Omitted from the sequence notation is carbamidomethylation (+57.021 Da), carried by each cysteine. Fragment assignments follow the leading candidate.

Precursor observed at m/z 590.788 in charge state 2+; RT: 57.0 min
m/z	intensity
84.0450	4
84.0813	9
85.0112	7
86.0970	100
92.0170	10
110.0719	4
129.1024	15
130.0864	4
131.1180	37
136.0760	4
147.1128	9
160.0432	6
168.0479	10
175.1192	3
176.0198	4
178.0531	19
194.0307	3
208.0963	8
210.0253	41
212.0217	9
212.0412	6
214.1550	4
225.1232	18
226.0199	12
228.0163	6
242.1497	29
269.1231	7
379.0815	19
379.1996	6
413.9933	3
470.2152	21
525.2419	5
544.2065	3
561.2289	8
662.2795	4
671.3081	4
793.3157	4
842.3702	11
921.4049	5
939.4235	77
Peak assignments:
- y1, 147.1128
- y3, 379.1996
- y5, 671.3081
- y7, 842.3702
- y8, 939.4235
- y8++, 470.2152
- b2, 242.1497
- y1-H2O, 129.1024
- y1-NH3, 130.0864
- y8-H2O, 921.4049
- y9-H2O++, 525.2419
- b2-NH3, 225.1232
- a2, 214.1550
- PGN internal, 269.1231
- PGNYE internal, 561.2289
- PGNYET internal, 662.2795
- imm(E-H2O), 84.0450
- imm(K-NH3), 84.0813
- imm(L/I), 86.0970
- imm(Y), 136.0760
Rank 1: IQPGNYETMK
Reliability: very strong
Elemental formula: C51H81N13O17S
Explained intensity: 62%
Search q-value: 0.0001
From protein: Ctr9, isoform A (Ctr9, Q7K0X3)
Neutral mass: 1179.561 Da
Order not fixed by the main ion series: I1-Q2, G4-N5, Y6-E7, T8-M9

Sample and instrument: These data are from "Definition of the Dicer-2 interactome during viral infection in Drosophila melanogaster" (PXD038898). Species: Drosophila melanogaster. Enzyme used for proteolysis: trypsin. Which instrument? Q Exactive.